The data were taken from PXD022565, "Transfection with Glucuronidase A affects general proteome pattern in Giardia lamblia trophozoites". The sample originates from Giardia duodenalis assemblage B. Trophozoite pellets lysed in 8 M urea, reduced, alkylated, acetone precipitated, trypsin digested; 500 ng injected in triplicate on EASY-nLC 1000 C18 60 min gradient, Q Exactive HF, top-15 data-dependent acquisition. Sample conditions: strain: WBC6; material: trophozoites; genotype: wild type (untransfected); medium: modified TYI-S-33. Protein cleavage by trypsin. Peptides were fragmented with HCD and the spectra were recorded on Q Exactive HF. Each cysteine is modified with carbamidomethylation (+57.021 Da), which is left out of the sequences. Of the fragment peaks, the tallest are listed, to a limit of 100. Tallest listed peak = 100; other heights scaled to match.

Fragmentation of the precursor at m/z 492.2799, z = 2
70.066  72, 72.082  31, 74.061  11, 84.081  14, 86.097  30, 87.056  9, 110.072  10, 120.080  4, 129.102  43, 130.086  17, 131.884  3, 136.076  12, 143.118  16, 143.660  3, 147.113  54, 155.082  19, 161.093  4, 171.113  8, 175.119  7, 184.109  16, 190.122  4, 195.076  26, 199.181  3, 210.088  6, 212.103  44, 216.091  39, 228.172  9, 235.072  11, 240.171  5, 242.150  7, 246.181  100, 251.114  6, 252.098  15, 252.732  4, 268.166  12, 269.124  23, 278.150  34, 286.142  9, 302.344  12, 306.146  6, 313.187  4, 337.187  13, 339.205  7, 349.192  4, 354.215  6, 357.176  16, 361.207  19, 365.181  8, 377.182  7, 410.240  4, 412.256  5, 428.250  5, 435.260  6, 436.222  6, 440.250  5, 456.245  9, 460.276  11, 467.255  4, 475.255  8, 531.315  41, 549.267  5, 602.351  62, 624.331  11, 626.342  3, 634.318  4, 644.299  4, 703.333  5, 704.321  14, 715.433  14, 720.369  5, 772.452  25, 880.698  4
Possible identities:
1. NPGIAAVDVK [0.99]
Molecular formula: C43H74N12O14
Share of listed intensity explained: 73%
Backbone bonds with an ion: 9 of 9
Organism: Giardia duodenalis
Observed mass: 982.545 Da
Order taken from the database: none
Peak identities: 246.181 [y(2)]; 70.066 [immonium P]; 602.351 [y(6)]; 147.113 [y(1)]; 212.103 [b(2)]; 129.102 [y(1)-18]; 531.315 [y(5)]; 72.082 [immonium V]; 86.097 [immonium L/I]; 195.076 [b(2)-17]; 772.452 [y(8)]; 269.124 [b(3)]; 361.207 [y(3)]; 155.082 [int. PG]; 130.086 [y(1)-17]; 184.109 [a(2)]; 143.118 [int. GI-28]; 357.176 [int. AAVD]; 252.098 [b(3)-17]; 84.081 [immonium K-17]; 715.433 [y(7)]; 268.166 [int. PGI]; 460.276 [y(4)]; 228.172 [y(2)-18]; 286.142 [int. AVD]; 87.056 [a(1)]; 365.181 [b(4)-17]; 171.113 [int. GI]; 242.150 [int. GIA]; 339.205 [int. PGIA]; 251.114 [b(3)-18]; 435.260 [y(9)^2+]; 436.222 [b(5)-17]; 720.369 [b(8)-18]; 313.187 [int. GIAA]; 410.240 [int. PGIAA]